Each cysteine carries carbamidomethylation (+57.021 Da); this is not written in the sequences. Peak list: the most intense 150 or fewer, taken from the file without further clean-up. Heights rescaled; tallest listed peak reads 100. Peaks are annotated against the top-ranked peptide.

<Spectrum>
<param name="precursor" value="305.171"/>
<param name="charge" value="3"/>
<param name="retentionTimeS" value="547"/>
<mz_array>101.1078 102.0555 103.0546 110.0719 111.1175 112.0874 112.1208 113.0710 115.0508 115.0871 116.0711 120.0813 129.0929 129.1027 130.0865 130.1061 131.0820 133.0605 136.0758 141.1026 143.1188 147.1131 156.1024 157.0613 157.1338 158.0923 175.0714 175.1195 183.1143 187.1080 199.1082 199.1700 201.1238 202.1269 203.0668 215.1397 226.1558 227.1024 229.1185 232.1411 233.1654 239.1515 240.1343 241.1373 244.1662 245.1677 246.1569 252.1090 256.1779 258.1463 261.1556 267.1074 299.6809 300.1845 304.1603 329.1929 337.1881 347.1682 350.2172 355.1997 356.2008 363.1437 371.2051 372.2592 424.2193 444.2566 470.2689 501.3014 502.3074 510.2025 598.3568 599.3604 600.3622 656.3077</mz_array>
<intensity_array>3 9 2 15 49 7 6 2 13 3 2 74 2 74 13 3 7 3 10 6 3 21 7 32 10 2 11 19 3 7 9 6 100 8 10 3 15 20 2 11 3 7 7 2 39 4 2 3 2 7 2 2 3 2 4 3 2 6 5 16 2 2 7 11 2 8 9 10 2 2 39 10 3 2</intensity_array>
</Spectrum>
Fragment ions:
129.10,y1-H2O
244.17,y2
598.36,y5
147.11,y1
226.16,y2-H2O
130.09,y1-NH3
372.26,y3
175.07,a2
501.30,y4
203.07,b2
599.36,y5 isotope
102.06,immonium E
245.17,y2 isotope
130.11,y1-H2O isotope
101.11,immonium K
299.68,y5++
600.36,y5 2nd isotope
502.31,y4 isotope
Candidates, best first:
- SDIPEKPK (99%)
Modified residues: none
Molecular formula: C40H68N10O14
Calculated mass: 912.4916 Da
Matched intensity: 33%
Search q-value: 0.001
Protein match: Nucleolar transcription factor 1 (UBTF, P17480)
Organism: Homo sapiens

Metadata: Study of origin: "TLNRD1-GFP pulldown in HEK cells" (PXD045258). Sample species: Homo sapiens. The sample: strain: HEK293T; material: cell lysate; genotype: transient expression of GFP; treatment: GFP bait (control); medium: DMEM with 10% fetal bovine serum; extract: GFP-Trap pulldown. The digesting enzyme was trypsin. Which instrument and fragmentation? Orbitrap Fusion Lumos and HCD.